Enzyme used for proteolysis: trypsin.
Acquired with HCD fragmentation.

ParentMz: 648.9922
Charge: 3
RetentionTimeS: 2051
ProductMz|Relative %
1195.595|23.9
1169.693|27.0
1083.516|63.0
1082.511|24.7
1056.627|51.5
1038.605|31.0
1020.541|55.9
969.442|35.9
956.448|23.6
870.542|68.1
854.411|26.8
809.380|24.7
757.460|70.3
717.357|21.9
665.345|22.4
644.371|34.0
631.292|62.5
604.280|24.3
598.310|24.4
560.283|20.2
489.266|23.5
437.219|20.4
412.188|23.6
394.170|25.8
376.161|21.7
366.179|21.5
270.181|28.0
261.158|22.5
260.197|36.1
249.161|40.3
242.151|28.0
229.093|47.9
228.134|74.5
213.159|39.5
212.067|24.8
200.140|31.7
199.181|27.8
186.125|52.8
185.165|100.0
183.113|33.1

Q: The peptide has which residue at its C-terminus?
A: K, that is, lysine.

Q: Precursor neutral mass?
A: Neutral mass = 3 × (m/z − 1.00728) = 1943.955 Da.

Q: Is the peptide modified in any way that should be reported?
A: No, none.

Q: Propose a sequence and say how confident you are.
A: INNNFFLLDHLNDNNK, very high

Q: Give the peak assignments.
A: 228.134 b2+; 969.442 y8+; 200.140 a2+; 854.411 y7+; 1082.511 y9+; 598.310 y10++; 604.280 y5+; 1195.595 y10+; 261.158 y2+; 717.357 y6+; 376.161 int(NNF); 366.179 int(LDH)

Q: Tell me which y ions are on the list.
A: y2, y5, y6, y7, y8, y9 and y10.

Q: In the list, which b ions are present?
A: b2.